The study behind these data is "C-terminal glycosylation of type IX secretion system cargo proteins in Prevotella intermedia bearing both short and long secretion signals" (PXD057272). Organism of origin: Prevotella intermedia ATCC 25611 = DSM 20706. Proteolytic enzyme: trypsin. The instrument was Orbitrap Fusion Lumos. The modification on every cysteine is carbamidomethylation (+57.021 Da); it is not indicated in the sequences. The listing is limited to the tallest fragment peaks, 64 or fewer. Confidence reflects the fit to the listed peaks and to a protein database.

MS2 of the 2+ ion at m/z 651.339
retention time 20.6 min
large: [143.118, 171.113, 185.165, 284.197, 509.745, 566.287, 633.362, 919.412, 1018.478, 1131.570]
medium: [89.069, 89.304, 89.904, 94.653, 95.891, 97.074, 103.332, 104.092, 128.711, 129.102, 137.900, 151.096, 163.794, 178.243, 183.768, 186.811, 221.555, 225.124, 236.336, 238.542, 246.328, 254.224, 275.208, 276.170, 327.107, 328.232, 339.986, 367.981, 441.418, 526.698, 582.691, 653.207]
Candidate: AVLVGNENDDKK
Match confidence: 0.90
Intensity explained: 51% | Backbone bonds with an ion: 4 of 11 | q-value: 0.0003 | Protein's organism: Prevotella intermedia
Ion assignments: y8 at 919.412, b2 at 171.113, y9 at 1018.478, b3 at 284.197, a2 at 143.118, y10 at 1131.570, y10++ at 566.287, y9++ at 509.745, y2 at 275.208, y1-H2O at 129.102